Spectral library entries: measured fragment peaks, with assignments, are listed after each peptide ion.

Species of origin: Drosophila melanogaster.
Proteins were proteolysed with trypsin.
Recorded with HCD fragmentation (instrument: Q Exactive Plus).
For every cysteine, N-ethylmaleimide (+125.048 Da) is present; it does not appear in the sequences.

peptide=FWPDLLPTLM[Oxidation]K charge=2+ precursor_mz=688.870
100.076	34	?
101.071	32	?
107.994	65	?
110.072	40	?
112.087	45	?
120.081	561	F immonium
127.050	153	?
129.102	200	y1-18
130.086	41	y1-17
132.081	64	?
136.076	369	?
145.097	94	?
147.113	46	y1
155.081	38	?
158.092	34	?
159.092	68	W immonium
161.038	39	?
173.092	103	?
173.129	37	?
175.087	487	?
175.119	119	?
183.149	78	?
185.092	38	?
185.129	32	?
185.165	33	?
187.087	110	?
203.031	53	?
205.010	45	?
211.144	51	?
213.087	135	?
217.010	89	?
219.113	42	?
219.149	68	?
231.026	56	?
234.036	74	?
237.123	139	?
248.160	32	?
253.166	35	?
262.032	267	?
264.027	88	?
265.118	48	?
276.047	39	?
283.144	67	?
288.047	36	?
294.148	32	y2
302.147	38	?
306.160	360	a2
318.145	32	?
326.171	212	?
332.074	31	?
333.068	63	?
334.156	231	b2
341.230	31	?
390.209	81	y3-17
411.259	53	?
416.106	33	?
426.165	35	?
434.116	34	?
439.255	69	?
490.295	47	y9-64^2
503.294	43	?
508.804	47	?
509.306	70	?
522.294	227	y9^2
541.335	142	y5-64
565.345	53	?
565.848	58	?
566.348	72	?
600.864	259	?
601.366	438	?
603.326	34	?
605.333	411	y5
650.363	76	?
658.378	254	?
658.879	457	?
672.115	33	?
718.417	69	y6
731.912	316	?
732.414	786	?
732.915	999	?
750.440	54	?
767.503	34	y7-64
813.444	226	?
813.945	510	?
814.447	983	?
831.501	69	y7
860.500	157	?
861.502	205	?
863.968	80	?
864.468	197	?
864.970	468	?
891.483	51	?
899.487	84	?
899.988	191	?
900.489	511	?
946.530	54	y8
951.995	40	?
967.980	79	?
979.582	216	y9-64
1043.581	378	y9
Match probability: 99%